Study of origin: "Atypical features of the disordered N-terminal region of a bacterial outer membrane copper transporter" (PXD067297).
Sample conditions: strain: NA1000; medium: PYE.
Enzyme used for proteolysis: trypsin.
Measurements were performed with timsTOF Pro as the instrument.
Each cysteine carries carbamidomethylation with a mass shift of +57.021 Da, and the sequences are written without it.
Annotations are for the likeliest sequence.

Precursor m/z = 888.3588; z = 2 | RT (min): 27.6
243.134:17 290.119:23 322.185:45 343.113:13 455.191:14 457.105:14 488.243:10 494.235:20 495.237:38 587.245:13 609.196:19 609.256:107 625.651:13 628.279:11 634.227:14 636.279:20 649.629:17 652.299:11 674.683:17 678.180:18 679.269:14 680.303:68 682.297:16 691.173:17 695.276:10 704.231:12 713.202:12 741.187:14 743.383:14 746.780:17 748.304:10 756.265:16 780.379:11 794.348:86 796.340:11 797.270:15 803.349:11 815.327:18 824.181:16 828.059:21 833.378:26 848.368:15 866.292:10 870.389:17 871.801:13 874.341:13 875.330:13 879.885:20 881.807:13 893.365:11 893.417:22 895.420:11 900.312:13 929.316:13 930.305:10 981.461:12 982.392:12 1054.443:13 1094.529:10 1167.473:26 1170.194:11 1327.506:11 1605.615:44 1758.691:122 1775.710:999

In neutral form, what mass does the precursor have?
First m/z − 1.00728, then × 2: 1774.703 Da.

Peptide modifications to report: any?
Yes. To report: deamidation on N11.

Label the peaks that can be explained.
322.185,y2
494.235,y4
609.256,y5
680.303,y6
794.348,y7
893.417,y8
1327.506,y11
1605.615,y13
982.392,b8
1167.473,b10
866.292,b7-NH3
1775.710,precursor

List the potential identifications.
LGYDCNCVNAN[Deamidated]GDFR
Probability correct: 0.98
Other candidates: none found

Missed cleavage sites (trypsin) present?
No.

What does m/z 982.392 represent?
m/z 982.392 is due to b8, that is, the first 8 residues (LGYDCNCV), charge 1+.